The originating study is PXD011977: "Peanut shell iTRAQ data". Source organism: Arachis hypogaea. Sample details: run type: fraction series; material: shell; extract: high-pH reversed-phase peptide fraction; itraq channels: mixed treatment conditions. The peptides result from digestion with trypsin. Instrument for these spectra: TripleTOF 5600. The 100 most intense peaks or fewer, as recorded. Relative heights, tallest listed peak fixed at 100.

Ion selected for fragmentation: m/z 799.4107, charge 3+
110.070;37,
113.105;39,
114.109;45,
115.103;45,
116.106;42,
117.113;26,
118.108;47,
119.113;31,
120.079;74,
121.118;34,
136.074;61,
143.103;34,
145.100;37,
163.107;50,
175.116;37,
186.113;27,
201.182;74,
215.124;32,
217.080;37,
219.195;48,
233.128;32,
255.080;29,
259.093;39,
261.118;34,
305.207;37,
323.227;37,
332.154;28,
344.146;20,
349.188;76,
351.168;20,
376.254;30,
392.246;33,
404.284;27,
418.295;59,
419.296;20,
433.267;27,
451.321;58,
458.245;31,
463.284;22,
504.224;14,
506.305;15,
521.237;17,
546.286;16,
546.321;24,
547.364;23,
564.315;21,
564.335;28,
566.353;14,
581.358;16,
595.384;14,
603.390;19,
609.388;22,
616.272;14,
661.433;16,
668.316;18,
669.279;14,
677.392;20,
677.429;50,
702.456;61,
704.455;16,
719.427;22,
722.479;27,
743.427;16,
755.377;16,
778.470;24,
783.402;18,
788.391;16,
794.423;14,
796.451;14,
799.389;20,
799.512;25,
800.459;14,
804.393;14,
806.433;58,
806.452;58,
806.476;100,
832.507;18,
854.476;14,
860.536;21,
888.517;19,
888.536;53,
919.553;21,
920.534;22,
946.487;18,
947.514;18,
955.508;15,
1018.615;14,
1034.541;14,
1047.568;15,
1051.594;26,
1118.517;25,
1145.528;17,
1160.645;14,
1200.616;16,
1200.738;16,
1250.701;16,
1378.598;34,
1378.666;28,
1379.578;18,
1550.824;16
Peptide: (+304.21)-SATIEIVPYFTDSFGN(+0.98)SSR - 98%
Formula: C100[13C]7H162N25[15N]O36 | Monoisotopic mass: 2395.1850 Da | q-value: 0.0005 | Protein: Serine/threonine-protein phosphatase 2A activator (Ahy_A03g017035, A0A445E5B9) | Residues: 200-218 | Neutral mass: 2395.210 Da
Fragment matches: 175.116 (y1+); 349.188 (y3+); 521.237 (y5+); 261.118 (y5++); 668.316 (y6+); 1378.598 (y12+); 392.246 (b1+); 463.284 (b2+); 564.335 (b3+); 677.429 (b4+); 806.452 (b5+); 919.553 (b6+); 1018.615 (b7+); 332.154 (y3-NH3+); 546.321 (b3-H2O+); 778.470 (a5+); 136.074 (immonium Y); 113.105 (reporter ion); 114.109 (reporter ion); 115.103 (reporter ion); 116.106 (reporter ion); 117.113 (reporter ion); 118.108 (reporter ion); 119.113 (reporter ion); 121.118 (reporter ion)